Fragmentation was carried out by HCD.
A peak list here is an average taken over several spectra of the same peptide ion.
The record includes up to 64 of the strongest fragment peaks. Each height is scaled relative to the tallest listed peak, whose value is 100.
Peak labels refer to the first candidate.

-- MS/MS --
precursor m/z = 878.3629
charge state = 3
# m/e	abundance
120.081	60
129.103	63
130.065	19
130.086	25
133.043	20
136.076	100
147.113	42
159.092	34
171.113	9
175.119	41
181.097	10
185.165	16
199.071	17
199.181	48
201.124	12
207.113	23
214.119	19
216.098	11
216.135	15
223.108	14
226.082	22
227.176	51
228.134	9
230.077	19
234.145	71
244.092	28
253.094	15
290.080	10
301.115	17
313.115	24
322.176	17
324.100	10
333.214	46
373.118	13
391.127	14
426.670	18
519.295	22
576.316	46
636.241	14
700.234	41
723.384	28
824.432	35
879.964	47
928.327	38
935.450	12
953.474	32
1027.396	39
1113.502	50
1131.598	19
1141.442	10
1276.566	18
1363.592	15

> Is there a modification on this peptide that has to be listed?
Yes. Present: oxidation on M4 and carbamidomethylation on C14.

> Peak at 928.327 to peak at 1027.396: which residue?
Observed 99.069, residue mass 99.068, matched to valine (V).

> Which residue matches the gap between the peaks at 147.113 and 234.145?
The gap equals 87.032 and corresponds to serine (S), which has a residue mass of 87.032.

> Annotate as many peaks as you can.
mz,ion
147.11,y1
234.15,y2
333.21,y3
519.30,y4
576.32,y5
723.38,y6
824.43,y7
953.47,y8
1113.50,y9
1276.57,y10
1363.59,y11
230.08,b2
301.12,b3
700.23,b6
928.33,b8
1027.40,b9
1141.44,b10
129.10,y1-H2O
130.09,y1-NH3
216.14,y2-H2O
636.24,b6-CH4SO
214.12,internal VN
216.10,internal NE-CO
226.08,internal NE-H2O
244.09,internal NE
253.09,internal HD
290.08,internal C(cam)E
324.10,internal YC(cam)
373.12,internal C(cam)ET-H2O
391.13,internal C(cam)ET
120.08,imm F
133.04,imm C(cam)
136.08,imm Y
159.09,imm W

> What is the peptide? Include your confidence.
NDAM(ox)HDPMVNESYC(cam)ETFGWVSK [0.98]

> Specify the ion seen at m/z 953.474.
The ion y8 accounts for m/z 953.474: the last 8 residues (ETFGWVSK), charge 1+.

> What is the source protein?
Phosphoribosylaminoimidazole-succinocarboxamide synthase (purC, P0A7D7), residues 124 to 145.